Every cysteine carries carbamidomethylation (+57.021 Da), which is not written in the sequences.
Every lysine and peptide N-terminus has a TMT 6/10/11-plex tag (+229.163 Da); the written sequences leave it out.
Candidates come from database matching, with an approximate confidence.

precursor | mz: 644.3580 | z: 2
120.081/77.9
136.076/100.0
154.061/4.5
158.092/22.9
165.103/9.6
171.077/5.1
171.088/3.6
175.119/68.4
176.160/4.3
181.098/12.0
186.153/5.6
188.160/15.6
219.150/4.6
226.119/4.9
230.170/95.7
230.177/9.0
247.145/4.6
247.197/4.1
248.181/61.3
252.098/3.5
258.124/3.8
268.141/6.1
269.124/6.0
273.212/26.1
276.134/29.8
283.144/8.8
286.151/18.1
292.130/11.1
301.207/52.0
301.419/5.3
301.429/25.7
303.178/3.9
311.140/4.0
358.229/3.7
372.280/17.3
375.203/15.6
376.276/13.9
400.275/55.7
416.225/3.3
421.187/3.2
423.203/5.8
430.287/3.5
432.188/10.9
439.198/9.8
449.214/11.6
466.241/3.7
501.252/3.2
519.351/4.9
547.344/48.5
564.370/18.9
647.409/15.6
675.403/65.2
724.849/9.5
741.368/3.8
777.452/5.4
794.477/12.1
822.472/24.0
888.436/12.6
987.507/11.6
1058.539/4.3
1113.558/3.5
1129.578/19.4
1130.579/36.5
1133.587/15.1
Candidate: AVFQFYQR
Estimated confidence: firm, 99%
Modified residues: only the fixed ones; Calculated mass: 1286.6974 Da; Share of listed intensity explained: 71%; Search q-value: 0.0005; From protein: Dual specificity protein phosphatase 23 (Dusp23, Q6NT99)
Fragment ions: 175.119 (y1+); 303.178 (y2+); 466.241 (y3+); 741.368 (y5+); 888.436 (y6+); 987.507 (y7+); 301.207 (b1+); 400.275 (b2+); 547.344 (b3+); 675.403 (b4+); 822.472 (b5+); 158.092 (y1-NH3+); 286.151 (y2-NH3+); 449.214 (y3-NH3+); 273.212 (a1+); 372.280 (a2+); 519.351 (a3+); 647.409 (a4+); 794.477 (a5+); 219.150 (int(VF-CO)); 247.145 (int(VF)); 276.134 (int(FQ)); 283.144 (int(FY-CO)); 292.130 (int(YQ)); 311.140 (int(FY)); 375.203 (int(VFQ)); 423.203 (int(FQF)); 439.198 (int(QFY)); 120.081 (imm. F); 136.076 (imm. Y); 230.170 (cleaved tag)

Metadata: The sample material stems from Mus musculus. The sample: run type: fraction series; material: hippocampus; time: 12 months of age; extract: RIPA-insoluble fraction (8 M urea, 2% SDS); tmt mix: wild type and N40K transgenic; fraction: 32. Cleaved with trypsin. Note that the data were acquired on Q Exactive HF with HCD fragmentation.